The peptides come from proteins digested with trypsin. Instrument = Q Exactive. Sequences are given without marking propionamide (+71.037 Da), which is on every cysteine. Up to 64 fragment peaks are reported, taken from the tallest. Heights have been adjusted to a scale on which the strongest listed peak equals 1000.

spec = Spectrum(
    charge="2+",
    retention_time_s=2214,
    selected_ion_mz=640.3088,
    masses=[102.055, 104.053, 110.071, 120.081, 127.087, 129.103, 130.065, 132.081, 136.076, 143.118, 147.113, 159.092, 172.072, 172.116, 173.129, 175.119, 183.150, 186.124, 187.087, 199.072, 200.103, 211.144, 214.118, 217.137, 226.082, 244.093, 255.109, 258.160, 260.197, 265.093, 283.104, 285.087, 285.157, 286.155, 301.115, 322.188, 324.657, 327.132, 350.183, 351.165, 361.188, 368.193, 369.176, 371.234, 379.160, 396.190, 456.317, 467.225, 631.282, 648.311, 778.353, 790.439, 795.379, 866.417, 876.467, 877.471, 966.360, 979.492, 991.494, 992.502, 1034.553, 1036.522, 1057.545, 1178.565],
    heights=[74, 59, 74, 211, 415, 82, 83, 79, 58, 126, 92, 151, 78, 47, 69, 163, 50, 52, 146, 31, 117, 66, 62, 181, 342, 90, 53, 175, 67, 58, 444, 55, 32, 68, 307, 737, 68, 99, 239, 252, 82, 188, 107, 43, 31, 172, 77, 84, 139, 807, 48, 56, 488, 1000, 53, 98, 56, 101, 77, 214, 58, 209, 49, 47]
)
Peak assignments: 866.417 y7, 648.311 y5, 322.188 y2, 795.379 y6, 283.104 b3-H2O, 226.082 b2-H2O, 301.115 b3, 120.081 imm F, 1036.522 y9, 396.190 b4-H2O, 175.119 y1, 631.282 y5-NH3, 979.492 y8, 327.132 int PND, 244.093 b2, 467.225 b5-H2O, 172.072 int NG, 102.055 a1, 324.657 y5 2+, 778.353 y6-NH3, 285.157 int NGI
Assignment: ENGIAFPNDFR - 99%
Mods: none; Formula: C57H82N16O18; Monoisotopic mass: 1278.5993 Da; Mass error: +2.9 ppm; Explained intensity: 57%; Bond coverage: 7 of 10; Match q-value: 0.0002; Residues the ladder does not order: E1-N2, P7-D9